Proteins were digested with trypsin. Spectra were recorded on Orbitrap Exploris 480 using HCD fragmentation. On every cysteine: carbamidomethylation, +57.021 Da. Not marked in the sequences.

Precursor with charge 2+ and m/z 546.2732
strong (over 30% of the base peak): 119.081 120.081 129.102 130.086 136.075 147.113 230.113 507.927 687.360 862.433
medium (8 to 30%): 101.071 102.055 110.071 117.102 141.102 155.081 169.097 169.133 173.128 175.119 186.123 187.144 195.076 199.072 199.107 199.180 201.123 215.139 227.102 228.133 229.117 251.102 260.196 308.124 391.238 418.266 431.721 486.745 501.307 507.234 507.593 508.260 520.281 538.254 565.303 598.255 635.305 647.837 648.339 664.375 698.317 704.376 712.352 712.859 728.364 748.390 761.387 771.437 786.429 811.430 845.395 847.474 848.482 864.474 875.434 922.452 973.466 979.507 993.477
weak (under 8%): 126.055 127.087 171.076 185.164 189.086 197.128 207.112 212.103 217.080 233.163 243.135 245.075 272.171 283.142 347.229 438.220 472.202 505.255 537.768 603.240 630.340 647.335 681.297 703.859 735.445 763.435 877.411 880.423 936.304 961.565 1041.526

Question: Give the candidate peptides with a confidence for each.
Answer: TQNLDEMLK
Conf.: almost certain

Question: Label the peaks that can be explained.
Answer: y7 (862.433); y1-18 (129.102); y1 (147.113); b2 (230.113); y1-17 (130.086); y2 (260.196); y5 (635.305); E immonium (102.055); y6 (748.390); y8-17 (973.466); Q immonium (101.071); y4 (520.281); y3 (391.238); y8-18(2+) (486.745); y7(2+) (431.721); int NLDE (472.202); b2-18 (212.103)

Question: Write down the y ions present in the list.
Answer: y1, y2, y3, y4, y5, y6 and y7.

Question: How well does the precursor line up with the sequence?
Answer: m/z (calc) = 546.2737; error = -0.9 ppm.

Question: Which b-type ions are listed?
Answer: b2.

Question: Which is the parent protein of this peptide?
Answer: TraB/GumN family protein (DWZ95_12170, A0A415AM95, Bacteroides intestinalis), residues 215 to 223; the same sequence is also encoded elsewhere (other genes: 2).